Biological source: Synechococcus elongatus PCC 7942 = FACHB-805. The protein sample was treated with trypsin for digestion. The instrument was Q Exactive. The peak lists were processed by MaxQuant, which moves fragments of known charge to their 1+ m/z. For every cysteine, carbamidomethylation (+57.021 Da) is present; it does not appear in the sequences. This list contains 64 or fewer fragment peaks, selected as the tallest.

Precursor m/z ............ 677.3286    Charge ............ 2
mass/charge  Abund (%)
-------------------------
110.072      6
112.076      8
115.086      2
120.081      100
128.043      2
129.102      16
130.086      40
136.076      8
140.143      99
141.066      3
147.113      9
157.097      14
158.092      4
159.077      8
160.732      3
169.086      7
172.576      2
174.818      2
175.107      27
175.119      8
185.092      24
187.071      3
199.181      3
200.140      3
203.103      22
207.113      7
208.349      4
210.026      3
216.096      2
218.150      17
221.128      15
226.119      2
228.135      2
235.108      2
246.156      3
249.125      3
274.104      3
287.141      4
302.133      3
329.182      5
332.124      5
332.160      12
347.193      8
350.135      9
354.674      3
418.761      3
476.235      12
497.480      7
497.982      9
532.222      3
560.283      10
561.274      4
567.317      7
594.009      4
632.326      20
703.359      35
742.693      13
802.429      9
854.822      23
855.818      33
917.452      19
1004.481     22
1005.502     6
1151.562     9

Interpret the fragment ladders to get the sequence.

The precursor at m/z 677.3286, charge 2+, has a neutral mass of 1352.643 Da.

The y ladder begins at 19.018 (water plus a proton) and is read from the C-terminus:
y1 147.113: +128.095 = K
y2 218.150: +71.037 = A
y3 347.193: +129.043 = E
y4 476.235: +129.042 = E
y ion 632.326: +156.091 = a gap (could be R, or G + V, in either order)
y ion 703.359: +71.033 = A
y ion 802.429: +99.070 = V
y ion 917.452: +115.023 = D
y ion 1004.481: +87.029 = S
y ion 1151.562: +147.081 = F
MH+ - last y ion: 202.09 = a gap (could be A + M, or T + T, in either order)

Result: <gap 202.09>FSDVA<gap 156.091>EEAK, incomplete where a mass is shown.

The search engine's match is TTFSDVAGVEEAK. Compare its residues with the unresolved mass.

The gap of 202.09 is TT, calculated 202.095.
The gap of 156.091 is GV, calculated 156.090.
The peptide's calculated mass is 1352.646 Da.

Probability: 99%
Ions assigned: imm(F) 120.081; y(1)-H2O 129.102; y(1)-NH3 130.086; y(1) 147.113; int. GV 157.097; a(2) 175.107; b(2)-H2O 185.092; y(2)-H2O 200.140; b(2) 203.103; int. FS-CO 207.113; y(2) 218.150; int. TF-CO 221.128; int. VAG 228.135; int. FS 235.108; int. TF 249.125; int. SDV 302.133; y(3)-H2O 329.182; int. FSD-H2O 332.124; b(3)-H2O 332.160; y(3) 347.193; int. FSD 350.135; y(4) 476.235; y(6) 632.326; y(7) 703.359; y(8) 802.429; y(9) 917.452; y(10) 1004.481; y(11) 1151.562